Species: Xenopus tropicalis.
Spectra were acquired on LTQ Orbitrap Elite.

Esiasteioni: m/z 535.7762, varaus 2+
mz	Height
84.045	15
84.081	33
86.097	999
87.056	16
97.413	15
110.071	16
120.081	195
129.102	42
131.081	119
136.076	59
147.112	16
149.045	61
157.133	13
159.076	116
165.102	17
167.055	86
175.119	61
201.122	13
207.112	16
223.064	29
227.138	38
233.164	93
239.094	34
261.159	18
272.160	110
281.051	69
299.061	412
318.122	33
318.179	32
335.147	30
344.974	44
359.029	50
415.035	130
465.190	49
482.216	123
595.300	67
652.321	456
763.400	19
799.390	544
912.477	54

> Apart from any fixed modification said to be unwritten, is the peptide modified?
Yes, list carbamidomethylation on C8.

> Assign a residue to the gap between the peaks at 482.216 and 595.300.
Observed difference: 113.084. Matching residue: leucine or isoleucine (L/I). Residue mass: 113.084.

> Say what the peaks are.
175.119 (y1), 335.147 (y2), 482.216 (y3), 595.300 (y4), 652.321 (y5), 799.390 (y6), 912.477 (y7), 159.076 (b2), 272.160 (b3), 318.122 (y2-NH3), 465.190 (y3-NH3), 131.081 (a2), 233.164 (internal IF-CO), 261.159 (internal IF), 318.179 (internal IFG), 86.097 (immonium L/I), 120.081 (immonium F)

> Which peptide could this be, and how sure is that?
SAIFGIFC(cam)R
Conf.: 99%
Other contenders: none close

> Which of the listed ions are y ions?
y1, y2, y3, y4, y5, y6 and y7.

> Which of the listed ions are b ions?
b2 and b3.

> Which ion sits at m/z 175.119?
The m/z 175.119 peak is y1, meaning the last residue (R), charge 1+.

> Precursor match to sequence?
From the calculated m/z, 535.7762, an error of 0.0 ppm follows.